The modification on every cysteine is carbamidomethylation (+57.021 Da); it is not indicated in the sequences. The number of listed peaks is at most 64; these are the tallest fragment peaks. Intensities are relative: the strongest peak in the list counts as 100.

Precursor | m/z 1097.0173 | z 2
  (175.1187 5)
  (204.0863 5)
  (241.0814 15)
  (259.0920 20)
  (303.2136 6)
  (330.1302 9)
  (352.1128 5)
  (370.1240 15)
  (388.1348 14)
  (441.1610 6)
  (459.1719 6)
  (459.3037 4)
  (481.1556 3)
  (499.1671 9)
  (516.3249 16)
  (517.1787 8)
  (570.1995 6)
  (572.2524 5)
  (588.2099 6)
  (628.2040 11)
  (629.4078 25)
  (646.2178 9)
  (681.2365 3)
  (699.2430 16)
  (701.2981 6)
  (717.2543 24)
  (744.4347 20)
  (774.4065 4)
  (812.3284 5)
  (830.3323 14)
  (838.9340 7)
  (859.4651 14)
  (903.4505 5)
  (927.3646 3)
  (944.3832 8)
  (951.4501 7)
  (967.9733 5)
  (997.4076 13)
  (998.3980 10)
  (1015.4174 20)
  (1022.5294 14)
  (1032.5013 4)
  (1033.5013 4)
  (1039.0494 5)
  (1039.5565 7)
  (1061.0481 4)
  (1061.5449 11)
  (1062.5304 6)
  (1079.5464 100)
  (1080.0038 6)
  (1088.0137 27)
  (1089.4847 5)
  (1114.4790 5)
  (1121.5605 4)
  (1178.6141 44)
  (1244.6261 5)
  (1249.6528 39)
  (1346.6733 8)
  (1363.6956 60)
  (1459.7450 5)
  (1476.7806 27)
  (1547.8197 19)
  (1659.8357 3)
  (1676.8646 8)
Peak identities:
y2+ +RK 303.2136
y4+ +GV 459.3037
y5+ +G 516.3249
y6+ +I 629.4078
y7+ +D 744.4347
y8+ +D 859.4651
y9+ +Y 1022.5294
y10+ +G 1079.5464
y11+ +V 1178.6141
y12+ +A 1249.6528
y13+ +N 1363.6956
y14+ +L 1476.7806
y15+ +A 1547.8197
y15++ 774.4065
y16+ +E 1676.8646
y16++ 838.9340
y17++ +E 903.4505
y18++ +E 967.9733
y19++ +E 1032.5013
b2+ +EE 259.0920
b3+ +E 388.1348
b4+ +E 517.1787
b5+ +E 646.2178
b6+ +A 717.2543
b7+ +L 830.3323
b8+ +N 944.3832
b9+ +A 1015.4174
b10+ +V 1114.4790
y10-H2O+ 1061.5449
y10-NH3+ 1062.5304
y13-NH3+ 1346.6733
y14-NH3+ 1459.7450
y16-NH3+ 1659.8357
b2-H2O+ 241.0814
b3-H2O+ 370.1240
b4-H2O+ 499.1671
b5-H2O+ 628.2040
b6-H2O+ 699.2430
b7-H2O+ 812.3284
b8-NH3+ 927.3646
b9-H2O+ 997.4076
b9-NH3+ 998.3980
precursor-H2O++ 1088.0137
int(EEA) 330.1302
int(EEEA) 459.1719
Possible peptides:
- EEEEEALNAVGYDDIGGVRK - 99%
Elemental formula: C92H145N25O37
Calculated monoisotopic mass: 2192.0233 Da
Precursor mass error: -1.5 ppm
Explained intensity: 88%
Bond coverage: 17 of 19
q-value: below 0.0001
Source protein: vesicle-fusing ATPase (A0A7M7G6V3)
Location: 190-209
Species: Nasonia vitripennis
Observed mass: 2192.020 Da

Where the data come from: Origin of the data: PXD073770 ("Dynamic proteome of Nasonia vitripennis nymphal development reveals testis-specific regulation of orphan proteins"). Source species: Nasonia vitripennis. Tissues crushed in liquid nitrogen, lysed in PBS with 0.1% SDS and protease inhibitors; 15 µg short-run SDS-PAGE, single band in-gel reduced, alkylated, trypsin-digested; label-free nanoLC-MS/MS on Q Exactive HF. enzyme=trypsin. Run on Q Exactive HF.